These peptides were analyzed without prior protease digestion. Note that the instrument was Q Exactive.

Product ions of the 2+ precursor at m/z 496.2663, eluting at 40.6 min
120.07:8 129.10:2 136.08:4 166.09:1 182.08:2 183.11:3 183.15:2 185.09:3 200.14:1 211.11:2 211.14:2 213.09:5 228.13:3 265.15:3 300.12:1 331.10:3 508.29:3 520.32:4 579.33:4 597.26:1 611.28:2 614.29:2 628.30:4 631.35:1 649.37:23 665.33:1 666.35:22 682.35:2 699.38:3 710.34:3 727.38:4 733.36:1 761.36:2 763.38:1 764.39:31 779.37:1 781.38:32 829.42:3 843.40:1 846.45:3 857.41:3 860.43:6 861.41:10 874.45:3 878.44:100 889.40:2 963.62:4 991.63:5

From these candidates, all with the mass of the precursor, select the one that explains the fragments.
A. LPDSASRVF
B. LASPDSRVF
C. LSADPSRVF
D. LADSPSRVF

LPDSASRVF, listed as A. Number of matched b and y ions: 9 for A, 5 for B, 5 for C and 5 for D.

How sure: 99%
Peak labels: 878.44 (y8), 781.38 (y7), 666.35 (y6), 861.41 (y8-NH3), 860.43 (y8-H2O), 213.09 (PD internal), 727.38 (b7), 579.33 (y5), 699.38 (a7), 508.29 (y4), 710.34 (b7-NH3), 265.15 (y2), 185.09 (PD-CO internal), 183.15 (a2), 211.14 (b2), 614.29 (PDSASR internal), 166.09 (y1), 300.12 (PDS internal), 763.38 (y7-H2O)
Looks chimeric with: INDERVFV [z=2] - 228.13 (b2), 520.32 (y4), 628.30 (b5), 649.37 (y5), 764.39 (y6), 874.45 (b7)